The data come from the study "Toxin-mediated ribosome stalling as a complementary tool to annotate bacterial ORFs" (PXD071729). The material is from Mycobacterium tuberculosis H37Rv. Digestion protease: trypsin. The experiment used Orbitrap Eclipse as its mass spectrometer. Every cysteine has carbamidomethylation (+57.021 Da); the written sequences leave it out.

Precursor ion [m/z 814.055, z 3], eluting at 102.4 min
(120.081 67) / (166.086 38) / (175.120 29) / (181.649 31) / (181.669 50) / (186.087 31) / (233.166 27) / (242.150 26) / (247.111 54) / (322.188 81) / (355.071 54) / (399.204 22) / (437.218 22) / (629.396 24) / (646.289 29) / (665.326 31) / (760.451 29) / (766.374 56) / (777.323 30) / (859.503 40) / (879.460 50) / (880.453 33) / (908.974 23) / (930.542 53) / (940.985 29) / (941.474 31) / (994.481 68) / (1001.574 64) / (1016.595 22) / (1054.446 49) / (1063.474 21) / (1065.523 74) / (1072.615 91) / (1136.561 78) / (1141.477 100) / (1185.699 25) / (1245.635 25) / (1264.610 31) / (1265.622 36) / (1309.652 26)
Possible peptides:
  VM[+15.9949]VGDGAMGTQLQAADLTLDDFR, probability 99%
Formula: C102H166N28O37S2
Calculated monoisotopic mass: 2439.1410 Da
Matched intensity: 45%
Bond coverage: 13 of 22
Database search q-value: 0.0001
Organism: Mycobacterium tuberculosis
Matched peaks:
175.12: y1
322.19: y2
437.22: y3
665.33: y5
766.37: y6
879.46: y7
994.48: y8
1065.52: y9
1136.56: y10
1264.61: y11
247.11: b2
646.29: b7
777.32: b8
242.15: internal QL
120.08: imm F
1265.62: y11 M+1
Looks chimeric with: LDSQLAAAVMGIQAIK, charge 2, m/z 814.96; its peaks: y6 629.40, y8 859.50, y9 930.54, y11 1072.62, y12 1185.70